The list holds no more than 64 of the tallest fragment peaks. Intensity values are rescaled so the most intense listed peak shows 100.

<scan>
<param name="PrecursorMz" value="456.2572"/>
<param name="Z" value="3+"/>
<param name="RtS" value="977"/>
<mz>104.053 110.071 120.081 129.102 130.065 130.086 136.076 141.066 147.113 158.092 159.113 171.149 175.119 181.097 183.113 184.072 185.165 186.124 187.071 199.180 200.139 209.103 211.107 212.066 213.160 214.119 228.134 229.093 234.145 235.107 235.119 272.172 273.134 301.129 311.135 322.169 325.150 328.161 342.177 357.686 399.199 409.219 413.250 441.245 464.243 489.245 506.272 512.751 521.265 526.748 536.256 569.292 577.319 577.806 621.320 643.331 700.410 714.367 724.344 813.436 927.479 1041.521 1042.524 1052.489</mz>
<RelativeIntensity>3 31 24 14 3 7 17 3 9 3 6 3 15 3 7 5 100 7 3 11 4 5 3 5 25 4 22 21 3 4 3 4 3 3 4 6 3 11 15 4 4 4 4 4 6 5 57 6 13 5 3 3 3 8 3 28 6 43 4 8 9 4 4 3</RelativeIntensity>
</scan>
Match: VIINNVAHPSFR
Assignment confidence: 99%
Mods: none
Chemical formula: C62H99N19O16
Precursor error: -1.4 ppm
Bonds covered: 9 of 11
Protein: Succinate CoA transferase (HMPREF9453_01380, H1D192)
Order taken from the database: V1-I2, S10-F11
Ions assigned: {"imm(H)": 110.07, "imm(F)": 120.08, "y1-NH3": 158.09, "y1": 175.12, "a2": 185.17, "NV-CO internal": 186.12, "IN-CO internal": 200.14, "AH internal": 209.10, "b2": 213.16, "NV internal": 214.12, "IN internal": 228.13, "NN internal": 229.09, "SF internal": 235.11, "HP internal": 235.12, "y5^2": 322.17, "NNV internal": 328.16, "INN internal": 342.18, "y6^2": 357.69, "NNVA internal": 399.20, "y3": 409.22, "INNV internal": 441.25, "y8^2": 464.24, "y4-NH3": 489.25, "y4": 506.27, "y9-NH3^2": 512.75, "y9^2": 521.27, "y10-NH3^2": 569.29, "y10^2": 577.81, "y5": 643.33, "y6": 714.37, "y7": 813.44, "y8": 927.48, "y9": 1041.52, "y9 13C": 1042.52}

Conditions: Proteolysis was carried out with trypsin. Measured on Q Exactive (HCD).